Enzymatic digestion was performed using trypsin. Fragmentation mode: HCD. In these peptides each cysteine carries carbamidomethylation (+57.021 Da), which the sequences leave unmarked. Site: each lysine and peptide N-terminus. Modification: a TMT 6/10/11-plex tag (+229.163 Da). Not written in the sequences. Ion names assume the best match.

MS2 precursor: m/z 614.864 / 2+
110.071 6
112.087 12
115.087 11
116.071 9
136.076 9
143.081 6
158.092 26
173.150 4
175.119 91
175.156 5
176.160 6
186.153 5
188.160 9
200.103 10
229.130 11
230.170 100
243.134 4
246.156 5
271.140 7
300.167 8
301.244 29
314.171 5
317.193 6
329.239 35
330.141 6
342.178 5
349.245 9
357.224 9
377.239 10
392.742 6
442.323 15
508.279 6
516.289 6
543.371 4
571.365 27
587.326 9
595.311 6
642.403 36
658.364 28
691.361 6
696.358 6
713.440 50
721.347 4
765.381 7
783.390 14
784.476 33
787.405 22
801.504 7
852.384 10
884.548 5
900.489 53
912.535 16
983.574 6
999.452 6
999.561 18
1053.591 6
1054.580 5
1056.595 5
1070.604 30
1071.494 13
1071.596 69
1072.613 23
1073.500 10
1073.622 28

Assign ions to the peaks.
y1 +R 175.119
y2 +A 246.156
y3 +A 317.193
y5 +AQ 516.289
y6 +A 587.326
y7 +A 658.364
y8 +E 787.405
y9 +L 900.489
b1 +V 329.239
b2 +L 442.323
b3 +E 571.365
b4 +A 642.403
b5 +A 713.440
b6 +A 784.476
b7 +Q 912.535
b8 +A 983.574
y1-NH3 158.092
y2-NH3 229.130
y3-NH3 300.167
a1 301.244
a3 543.371
internal AA-CO 115.087
internal AA 143.081
internal AQ 200.103
internal LE 243.134
internal AAQ 271.140
internal LEA 314.171
internal AAAQ 342.178
imm(R-NH3) 112.087
whole tag 230.170

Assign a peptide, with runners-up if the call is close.
- VLEAAAQAAR: 0.99

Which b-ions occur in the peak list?
b1, b2, b3, b4, b5, b6, b7 and b8.

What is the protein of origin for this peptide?
Exosome complex component RRP41 (EXOSC4, Q9NPD3), residues 213 to 222.

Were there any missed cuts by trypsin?
No missed cleavages.

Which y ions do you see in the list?
y1, y2, y3, y5, y6, y7, y8 and y9.